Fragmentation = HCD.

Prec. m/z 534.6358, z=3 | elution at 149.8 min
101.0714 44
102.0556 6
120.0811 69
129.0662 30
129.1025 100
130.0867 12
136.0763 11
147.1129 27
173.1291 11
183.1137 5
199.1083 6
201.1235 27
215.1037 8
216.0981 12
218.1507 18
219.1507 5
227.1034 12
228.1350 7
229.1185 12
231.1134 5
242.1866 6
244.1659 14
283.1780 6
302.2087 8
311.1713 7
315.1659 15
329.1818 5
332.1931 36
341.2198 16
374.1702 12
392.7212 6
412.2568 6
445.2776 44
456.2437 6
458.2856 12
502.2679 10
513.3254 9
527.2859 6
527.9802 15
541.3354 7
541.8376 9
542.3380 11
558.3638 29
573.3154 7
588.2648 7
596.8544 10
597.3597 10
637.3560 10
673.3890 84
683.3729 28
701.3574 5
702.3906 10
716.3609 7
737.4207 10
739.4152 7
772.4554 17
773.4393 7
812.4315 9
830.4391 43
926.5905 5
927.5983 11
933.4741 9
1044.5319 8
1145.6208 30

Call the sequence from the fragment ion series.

Neutral precursor mass: 1600.886 Da, from m/z 534.6358 at charge 3+.

Stepping through the y ions from the C-terminus, beginning from water plus a proton (19.018):
y1 147.1129: +128.0951 = K
y2 218.1507: +71.0378 = A
y3 332.1931: +114.0424 = N
y4 445.2776: +113.0845 = L/I
y5 558.3638: +113.0862 = L/I
y6 673.3890: +115.0252 = D
y7 772.4554: +99.0664 = V
y(n) 1145.6208: +373.1654 = unidentified residues
Delta mass, final y ion to intact peptide (MH+): 456.27 = unidentified residues

b series (read from the N-terminus; start 1.007, a proton):
b(n) 129.0662: +128.0589 = a gap that fits Q, or A + G (order open)
b(n) 216.0981: +87.0319 = S
b(n) 329.1818: +113.0837 = L/I
b(n) 683.3729: +354.1911 = unidentified residues
b(n) 830.4391: +147.0662 = F
b(n) 1044.5319: +214.0928 = a gap that fits D + V (order open)

From b 329.1818, y 1145.6208 and the neutral mass: 128.10 = K
From b 683.3729, y 1145.6208 and the neutral mass: 226.09 = a gap that fits E + P (order open)

What the steps support is <gap 128.0589>SLK<gap 226.09>FVDLLNAK; they leave the rest open. Read L as L or I.

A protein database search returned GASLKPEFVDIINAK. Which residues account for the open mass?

GA weighs 128.059, for the gap of 128.0589.
PE weighs 226.095, for the gap of 226.09.
The peptide's calculated mass is 1600.882 Da.

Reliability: 99%
Ions assigned:
  101.07 a(2)
  102.06 Imm-E
  120.08 Imm-F
  129.07 b(2)
  129.10 y(1)-H2O
  130.09 y(1)-NH3
  147.11 y(1)
  199.11 internal PE-CO
  201.12 y(2)-NH3
  215.10 internal VD
  216.10 b(3)
  218.15 y(2)
  227.10 internal PE
  228.14 internal IN
  229.12 internal DI
  242.19 internal LK
  311.17 b(4)-H2O
  315.17 y(3)-NH3
  329.18 b(4)
  332.19 y(3)
  341.22 internal IIN
  374.17 internal PEF
  412.26 internal IINA
  445.28 y(4)
  456.24 internal DIIN
  502.27 internal KPEF
  541.34 y(5)-NH3
  558.36 y(5)
  573.32 y(10)++
  588.26 internal PEFVD
  637.36 y(11)++
  673.39 y(6)
  683.37 b(7)
  737.42 y(13)++
  772.46 y(7)
  812.43 b(8)-H2O
  830.44 b(8)
  1044.53 b(10)
  1145.62 y(10)